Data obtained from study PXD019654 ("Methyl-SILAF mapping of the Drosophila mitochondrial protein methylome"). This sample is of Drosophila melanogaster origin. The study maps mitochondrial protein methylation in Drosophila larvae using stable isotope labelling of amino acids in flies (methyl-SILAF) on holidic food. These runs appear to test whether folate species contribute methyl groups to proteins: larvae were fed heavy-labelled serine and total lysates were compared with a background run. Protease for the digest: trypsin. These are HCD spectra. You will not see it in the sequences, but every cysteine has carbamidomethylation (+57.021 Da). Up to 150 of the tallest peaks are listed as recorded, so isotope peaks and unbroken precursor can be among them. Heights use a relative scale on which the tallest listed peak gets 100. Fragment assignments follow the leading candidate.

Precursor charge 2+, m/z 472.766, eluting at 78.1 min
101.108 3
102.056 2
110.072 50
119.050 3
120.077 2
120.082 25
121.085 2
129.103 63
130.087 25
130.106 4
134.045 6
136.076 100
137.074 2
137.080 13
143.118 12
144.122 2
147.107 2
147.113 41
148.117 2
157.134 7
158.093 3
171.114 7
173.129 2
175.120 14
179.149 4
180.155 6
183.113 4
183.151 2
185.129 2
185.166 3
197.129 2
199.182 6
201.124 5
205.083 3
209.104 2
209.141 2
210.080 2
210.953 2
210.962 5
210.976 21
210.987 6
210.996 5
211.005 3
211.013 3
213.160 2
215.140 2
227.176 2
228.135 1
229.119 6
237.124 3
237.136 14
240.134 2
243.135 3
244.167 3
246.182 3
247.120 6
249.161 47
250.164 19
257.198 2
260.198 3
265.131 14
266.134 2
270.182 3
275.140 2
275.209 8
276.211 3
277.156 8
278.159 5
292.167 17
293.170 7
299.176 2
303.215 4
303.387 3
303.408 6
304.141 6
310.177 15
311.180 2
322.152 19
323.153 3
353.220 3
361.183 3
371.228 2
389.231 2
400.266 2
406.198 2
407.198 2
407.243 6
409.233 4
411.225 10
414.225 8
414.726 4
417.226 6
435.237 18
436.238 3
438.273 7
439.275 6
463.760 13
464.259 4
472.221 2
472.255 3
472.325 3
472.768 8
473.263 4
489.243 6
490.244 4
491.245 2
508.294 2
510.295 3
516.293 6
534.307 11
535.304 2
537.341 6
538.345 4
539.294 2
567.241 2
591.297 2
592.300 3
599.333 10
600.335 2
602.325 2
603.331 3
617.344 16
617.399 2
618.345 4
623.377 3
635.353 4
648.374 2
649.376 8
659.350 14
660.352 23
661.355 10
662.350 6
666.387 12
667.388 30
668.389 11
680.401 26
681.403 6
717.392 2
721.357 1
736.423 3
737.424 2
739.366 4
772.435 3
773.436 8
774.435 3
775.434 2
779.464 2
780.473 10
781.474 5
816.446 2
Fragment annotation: 147.113 (y1+ +K); 310.177 (y2+ +Y); 411.225 (y3+ +T); 510.295 (y4+ +V); 623.377 (y5+ +I); 680.401 (y6+ +G); 409.233 (y7++ +H); 265.131 (b2+ +[+27.9949]-VH); 322.152 (b3+ +G); 435.237 (b4+ +I); 534.307 (b5+ +V); 635.353 (b6+ +T); 129.103 (y1-H2O+); 130.087 (y1-NH3+); 292.167 (y2-H2O+); 247.120 (b2-H2O+); 304.141 (b3-H2O+); 417.226 (b4-H2O+); 516.293 (b5-H2O+); 617.344 (b6-H2O+); 237.136 (a2+); 407.243 (a4+); 463.760 (precursor-H2O++); 472.768 (precursor++); 143.118 (int GI-CO); 171.114 (int GI); 173.129 (int VT-CO); 183.113 (int VT-H2O); 185.166 (int IV-CO); 201.124 (int VT); 213.160 (int IV); 270.182 (int GIV); 371.228 (int GIVT); 101.108 (K immonium); 110.072 (H immonium); 136.076 (Y immonium); 130.106 (y1-H2O+ 13C); 137.080 (Y immonium 13C); 144.122 (int GI-CO 13C); 148.117 (y1+ 13C); 266.134 (b2+ 13C); 293.170 (y2-H2O+ 13C); 311.180 (y2+ 13C); 323.153 (b3+ 13C); 436.238 (b4+ 13C); 464.259 (precursor-H2O++ 13C); 618.345 (b6-H2O+ 13C); 681.403 (y6+ 13C)
Leading candidate: [+27.9949]-VHGIVTYK (good)
Mods: formylation on the N-terminus
Formula: C44H69N11O12
Monoisotopic mass: 943.5127 Da
Explained intensity: 52%
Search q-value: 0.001
Source protein: Cytochrome b-c1 complex subunit 8 (UQCR-Q, Q9VVH5)
Location: 18-25
Residues whose order the peaks leave open: none